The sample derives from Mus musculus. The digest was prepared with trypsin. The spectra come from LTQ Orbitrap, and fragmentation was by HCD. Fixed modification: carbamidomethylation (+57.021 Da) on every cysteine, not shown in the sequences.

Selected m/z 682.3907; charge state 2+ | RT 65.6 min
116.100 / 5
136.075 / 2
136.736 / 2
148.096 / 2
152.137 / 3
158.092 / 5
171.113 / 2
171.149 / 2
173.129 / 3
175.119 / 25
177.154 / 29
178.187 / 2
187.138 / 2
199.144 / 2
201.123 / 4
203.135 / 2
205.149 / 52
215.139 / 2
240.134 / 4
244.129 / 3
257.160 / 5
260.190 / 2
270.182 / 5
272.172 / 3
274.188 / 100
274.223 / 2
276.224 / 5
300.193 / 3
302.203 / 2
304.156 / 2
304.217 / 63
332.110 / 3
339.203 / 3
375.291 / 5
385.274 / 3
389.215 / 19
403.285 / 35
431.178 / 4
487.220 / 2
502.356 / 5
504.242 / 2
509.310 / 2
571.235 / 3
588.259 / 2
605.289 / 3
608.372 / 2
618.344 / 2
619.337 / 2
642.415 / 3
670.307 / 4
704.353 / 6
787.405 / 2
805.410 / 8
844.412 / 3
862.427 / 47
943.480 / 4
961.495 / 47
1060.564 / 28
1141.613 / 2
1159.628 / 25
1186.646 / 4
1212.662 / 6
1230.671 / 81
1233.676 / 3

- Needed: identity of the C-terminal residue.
  The residue is arginine (R).

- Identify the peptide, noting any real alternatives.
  {"[Dimethyl:2H(4)]-TAVVVGTVTDDVR": "fairly high, 90%"}

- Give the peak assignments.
  158.092 y1-NH3, 171.113 AV internal, 171.149 VV-CO internal, 173.129 TV-CO internal, 175.119 y1, 177.154 a2, 187.138 b2-H2O, 199.144 VV internal, 201.123 TV internal, 205.149 b2, 257.160 y2-NH3, 270.182 AVV internal, 274.188 y2, 276.224 a3, 304.217 b3, 332.110 TDD internal, 375.291 a4, 385.274 b4-H2O, 389.215 y3, 403.285 b4, 431.178 VTDD internal, 487.220 y4-NH3, 502.356 b5, 504.242 y4, 588.259 y5-NH3, 605.289 y5, 642.415 b7-H2O, 704.353 y6, 805.410 y7, 844.412 y8-H2O, 862.427 y8, 943.480 y9-H2O, 961.495 y9, 1060.564 y10, 1141.613 y11-H2O, 1159.628 y11, 1212.662 y12-H2O, 1230.671 y12